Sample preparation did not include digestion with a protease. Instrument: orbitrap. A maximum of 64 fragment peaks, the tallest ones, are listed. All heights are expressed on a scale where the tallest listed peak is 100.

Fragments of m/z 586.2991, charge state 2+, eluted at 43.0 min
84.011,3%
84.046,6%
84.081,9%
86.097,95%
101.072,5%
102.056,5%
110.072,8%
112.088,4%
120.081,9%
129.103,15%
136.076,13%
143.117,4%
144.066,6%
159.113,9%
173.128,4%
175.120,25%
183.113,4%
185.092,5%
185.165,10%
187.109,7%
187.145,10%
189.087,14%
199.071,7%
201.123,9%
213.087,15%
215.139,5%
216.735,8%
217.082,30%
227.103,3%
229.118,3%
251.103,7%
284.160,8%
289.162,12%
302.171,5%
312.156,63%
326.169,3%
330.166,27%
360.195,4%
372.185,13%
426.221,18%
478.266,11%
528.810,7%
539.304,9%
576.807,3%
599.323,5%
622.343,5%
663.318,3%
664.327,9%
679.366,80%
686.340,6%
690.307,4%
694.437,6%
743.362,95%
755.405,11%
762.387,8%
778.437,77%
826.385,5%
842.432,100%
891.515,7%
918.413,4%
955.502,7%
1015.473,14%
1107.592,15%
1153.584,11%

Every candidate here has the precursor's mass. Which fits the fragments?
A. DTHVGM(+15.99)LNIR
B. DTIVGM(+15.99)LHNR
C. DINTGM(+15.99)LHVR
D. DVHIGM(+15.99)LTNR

Candidate B.

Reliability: firm, 99%
Ions assigned: 842.432 = y7, 86.097 = immonium L/I, 743.362 = y6, 679.366 = y6-CH4SO, 778.437 = y7-CH4SO, 312.156 = b3-H2O, 217.082 = b2, 330.166 = b3, 175.120 = y1, 426.221 = y3, 189.087 = a2, 372.185 = y6++, 289.162 = y2, 478.266 = y8++, 187.145 = int(TI-CO), 539.304 = y4, 110.072 = immonium H, 199.071 = b2-H2O, 891.515 = y8-CH4SO, 686.340 = y5, 622.343 = y5-CH4SO, 215.139 = int(TI), 302.171 = a3, 112.088 = immonium R-NH3